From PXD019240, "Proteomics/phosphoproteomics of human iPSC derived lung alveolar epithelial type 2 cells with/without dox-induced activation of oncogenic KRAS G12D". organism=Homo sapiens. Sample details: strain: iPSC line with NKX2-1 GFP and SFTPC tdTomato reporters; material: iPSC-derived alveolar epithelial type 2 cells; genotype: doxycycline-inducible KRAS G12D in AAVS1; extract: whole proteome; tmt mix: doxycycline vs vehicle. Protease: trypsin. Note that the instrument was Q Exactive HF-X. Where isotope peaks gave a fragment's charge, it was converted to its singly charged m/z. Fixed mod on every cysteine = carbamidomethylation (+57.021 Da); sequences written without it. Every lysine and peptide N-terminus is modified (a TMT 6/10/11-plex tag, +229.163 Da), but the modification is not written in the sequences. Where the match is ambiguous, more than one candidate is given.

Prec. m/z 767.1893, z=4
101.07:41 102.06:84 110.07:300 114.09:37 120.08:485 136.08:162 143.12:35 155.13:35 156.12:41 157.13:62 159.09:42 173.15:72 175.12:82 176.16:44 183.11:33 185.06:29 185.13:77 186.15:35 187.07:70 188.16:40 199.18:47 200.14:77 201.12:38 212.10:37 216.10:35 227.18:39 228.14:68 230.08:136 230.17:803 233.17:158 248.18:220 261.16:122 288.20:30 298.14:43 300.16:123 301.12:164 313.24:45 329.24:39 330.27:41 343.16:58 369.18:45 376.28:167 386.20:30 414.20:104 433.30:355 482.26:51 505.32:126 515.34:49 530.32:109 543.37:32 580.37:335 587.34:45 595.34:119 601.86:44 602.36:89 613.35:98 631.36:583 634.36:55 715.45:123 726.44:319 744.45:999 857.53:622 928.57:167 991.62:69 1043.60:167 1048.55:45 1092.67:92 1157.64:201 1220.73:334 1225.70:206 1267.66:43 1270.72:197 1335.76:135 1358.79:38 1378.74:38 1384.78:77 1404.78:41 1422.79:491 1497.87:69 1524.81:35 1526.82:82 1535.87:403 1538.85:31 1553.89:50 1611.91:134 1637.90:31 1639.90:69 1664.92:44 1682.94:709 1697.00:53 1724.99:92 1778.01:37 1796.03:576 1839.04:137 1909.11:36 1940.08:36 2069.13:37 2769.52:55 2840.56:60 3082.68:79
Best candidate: QATTIIADNIIFLSDQTKEKE
Certainty: 99%
Also possible: -
Calculated mass: 3064.7265 Da
Mass error: +0.5 ppm
Intensity explained: 69%
Backbone bonds with an ion: 17 of 20
From protein: Single-stranded DNA-binding protein, mitochondrial (SSBP1, Q04837)
Position in protein: 128-148
Protein's organism: Homo sapiens
Fragment annotation: immonium Q 101.07; immonium E 102.06; immonium F 120.08; IA-CO internal 157.13; LS-H2O internal 183.11; IA internal 185.13; AD internal 187.07; II-CO internal 199.18; NI-CO internal 200.14; LS internal 201.12; II internal 227.18; NI internal 228.14; DN internal 230.08; whole tag 230.17; IF-CO internal 233.17; IF internal 261.16; IAD internal 300.16; ADN internal 301.12; DNI internal 343.16; IADN internal 414.20; y2 505.32; b3 530.32; y6-H2O^2+ 601.86; y6-NH3^2+ 602.36; b4-H2O 613.35; b4 631.36; y3 634.36; b5-H2O 726.44; b5 744.45; b6 857.53; b7 928.57; y4 991.62; b8 1043.60; y5 1092.67; b9 1157.64; y6 1220.73; b10 1270.72; y7 1335.76; y8-H2O 1404.78; y8 1422.79; y9 1535.87; y10-H2O 1664.92; y10 1682.94; y11-H2O 1778.01; y11 1796.03; y12 1909.11